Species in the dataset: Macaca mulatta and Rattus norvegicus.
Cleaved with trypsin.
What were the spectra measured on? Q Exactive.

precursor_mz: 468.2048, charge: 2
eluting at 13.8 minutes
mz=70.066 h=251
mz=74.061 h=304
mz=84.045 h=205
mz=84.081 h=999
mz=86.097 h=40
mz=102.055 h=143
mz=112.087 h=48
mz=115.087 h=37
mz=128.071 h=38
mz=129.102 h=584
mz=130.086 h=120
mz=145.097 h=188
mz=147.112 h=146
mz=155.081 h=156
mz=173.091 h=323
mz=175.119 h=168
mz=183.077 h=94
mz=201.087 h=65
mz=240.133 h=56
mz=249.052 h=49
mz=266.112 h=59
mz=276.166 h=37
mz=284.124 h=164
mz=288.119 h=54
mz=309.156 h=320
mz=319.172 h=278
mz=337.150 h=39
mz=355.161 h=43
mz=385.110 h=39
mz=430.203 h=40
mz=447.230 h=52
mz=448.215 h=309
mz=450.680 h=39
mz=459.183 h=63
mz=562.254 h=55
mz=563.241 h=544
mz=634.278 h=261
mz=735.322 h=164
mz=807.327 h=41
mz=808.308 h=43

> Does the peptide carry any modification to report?
Yes, this peptide carries deamidation on Q6.

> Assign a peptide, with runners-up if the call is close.
EATADQ(+0.98)GSR
Confidence: confident, 98%
Competing matches: none close

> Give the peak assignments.
* 74.061 = T immonium
* 84.045 = E-H2O immonium
* 102.055 = a1
* 112.087 = R-NH3 immonium
* 173.091 = a2
* 175.119 = y1
* 183.077 = b2-H2O
* 201.087 = b2
* 284.124 = b3-H2O
* 288.119 = int(TAD)
* 319.172 = y3
* 355.161 = b4-H2O
* 430.203 = y4-H2O
* 448.215 = y4
* 563.241 = y5
* 634.278 = y6
* 735.322 = y7

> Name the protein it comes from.
Proline rich transmembrane protein 2 (PRRT2, F6YBL7, Macaca mulatta), residues 117 to 125 (other genes whose proteins hold it: 1).

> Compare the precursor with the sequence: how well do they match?
Calc. m/z 468.2069, error -4.4 ppm.

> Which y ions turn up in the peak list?
y1, y3, y4, y5, y6 and y7.

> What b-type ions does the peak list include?
b2.